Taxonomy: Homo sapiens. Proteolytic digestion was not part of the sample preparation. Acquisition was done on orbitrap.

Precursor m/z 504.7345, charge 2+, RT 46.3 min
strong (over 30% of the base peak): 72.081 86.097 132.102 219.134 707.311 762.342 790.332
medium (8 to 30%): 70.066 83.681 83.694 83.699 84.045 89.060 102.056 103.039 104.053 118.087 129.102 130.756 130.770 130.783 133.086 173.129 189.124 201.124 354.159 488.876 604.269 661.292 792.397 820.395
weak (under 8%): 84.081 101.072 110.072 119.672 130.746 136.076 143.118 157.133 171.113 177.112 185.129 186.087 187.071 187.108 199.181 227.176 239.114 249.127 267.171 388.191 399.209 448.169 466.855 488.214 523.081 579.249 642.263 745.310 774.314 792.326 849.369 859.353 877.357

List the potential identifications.
MRAMNGESL (0.98)

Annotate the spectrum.
Imm-L/I = 86.097, y2+ = 219.134, b7+ = 790.332, y1+ = 132.102, a7+ = 762.342, b6+ = 661.292, Imm-M = 104.053, b5+ = 604.269, y2-H2O+ = 201.124, Imm-E = 102.056, Imm-E-H2O = 84.045, b8-H2O+ = 859.353, a8+ = 849.369, b8+ = 877.357

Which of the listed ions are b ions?
b5, b6, b7 and b8.